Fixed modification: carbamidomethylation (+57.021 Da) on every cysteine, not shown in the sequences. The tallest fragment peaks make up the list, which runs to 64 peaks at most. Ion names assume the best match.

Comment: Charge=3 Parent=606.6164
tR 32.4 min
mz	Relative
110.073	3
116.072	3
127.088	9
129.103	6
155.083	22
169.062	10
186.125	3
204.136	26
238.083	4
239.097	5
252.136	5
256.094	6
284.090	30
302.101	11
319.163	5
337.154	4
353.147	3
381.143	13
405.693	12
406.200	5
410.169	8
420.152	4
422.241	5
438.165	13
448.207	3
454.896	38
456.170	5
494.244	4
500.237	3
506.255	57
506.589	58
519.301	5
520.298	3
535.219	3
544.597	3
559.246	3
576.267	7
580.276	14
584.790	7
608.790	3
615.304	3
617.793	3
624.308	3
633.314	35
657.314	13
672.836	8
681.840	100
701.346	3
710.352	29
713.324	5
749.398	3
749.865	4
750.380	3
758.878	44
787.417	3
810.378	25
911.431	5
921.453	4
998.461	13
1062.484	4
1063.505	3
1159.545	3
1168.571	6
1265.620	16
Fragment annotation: 110.073 = imm(H); 127.088 = PG-28 internal; 129.103 = y1-18; 155.083 = PG internal; 169.062 = b2-18; 186.125 = y2-18; 204.136 = y2; 252.136 = PGP internal; 284.090 = b3-18; 302.101 = b3; 319.163 = y3; 381.143 = b4-18; 405.693 = y7^2; 438.165 = b5-18; 448.207 = y4; 506.255 = y15^3; 506.589 = y15^3 isotope; 535.219 = b6-18; 544.597 = y16^3; 576.267 = y5; 584.790 = y11^2; 624.308 = y12-18^2; 633.314 = y12^2; 672.836 = y13-18^2; 681.840 = y13^2; 701.346 = y14-18^2; 710.352 = y14^2; 713.324 = y6; 758.878 = y15^2; 810.378 = y7; 911.431 = y8; 998.461 = y9; 1168.571 = y11; 1265.620 = y12
Candidate peptides:
- EGDPGPPGLSTPHQEDGK, 0.99
Mods: none | Elemental formula: C76H116N22O30 | Monoisotopic mass: 1816.8228 Da | Mass error: +2.5 ppm | Cleavages seen: 14 of 17 | From protein: Tumor necrosis factor receptor superfamily member 3 (LTBR, P36941) | Position in protein: 391-408 | Taxon: Homo sapiens | Precursor neutral mass: 1816.827 Da

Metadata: The origin of the sample is Homo sapiens. Fragmentation | HCD.